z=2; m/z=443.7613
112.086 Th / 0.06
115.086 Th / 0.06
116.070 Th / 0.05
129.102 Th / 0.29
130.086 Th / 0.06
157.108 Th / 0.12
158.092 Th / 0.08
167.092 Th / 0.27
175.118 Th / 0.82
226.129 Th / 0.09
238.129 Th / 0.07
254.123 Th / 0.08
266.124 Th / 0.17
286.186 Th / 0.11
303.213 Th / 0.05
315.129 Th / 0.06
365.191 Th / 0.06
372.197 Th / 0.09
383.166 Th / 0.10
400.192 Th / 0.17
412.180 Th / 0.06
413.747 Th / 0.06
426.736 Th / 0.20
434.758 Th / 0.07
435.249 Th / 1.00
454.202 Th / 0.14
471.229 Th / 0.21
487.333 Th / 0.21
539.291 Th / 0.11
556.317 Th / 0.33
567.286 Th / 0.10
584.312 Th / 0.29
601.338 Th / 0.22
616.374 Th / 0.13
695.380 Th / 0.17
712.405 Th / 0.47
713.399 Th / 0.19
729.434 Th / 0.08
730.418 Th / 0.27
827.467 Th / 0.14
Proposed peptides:
#1 RNEAIKR, 0.99
Molecular formula: C36H67N15O11
Monoisotopic mass: 885.5144 Da
Bonds covered: 6 of 6
Observed mass: 885.508 Da
Residues whose order the peaks leave open: none
Annotation: 175.118 = y1, 303.213 = y2, 487.333 = y4, 616.374 = y5, 730.418 = y6, 400.192 = b3, 471.229 = b4, 584.312 = b5, 712.405 = b6, 157.108 = y1-H2O, 158.092 = y1-NH3, 286.186 = y2-NH3, 254.123 = b2-NH3, 383.166 = b3-NH3, 454.202 = b4-NH3, 567.286 = b5-NH3, 695.380 = b6-NH3, 372.197 = a3, 556.317 = a5, 434.758 = parent-H2O^2+, 435.249 = parent-NH3^2+, 315.129 = NEA internal, 112.086 = R-NH3 immonium

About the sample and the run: Proteins were cut into peptides with trypsin. For these measurements the instrument was Orbitrap Fusion Lumos and fragmentation was done by HCD.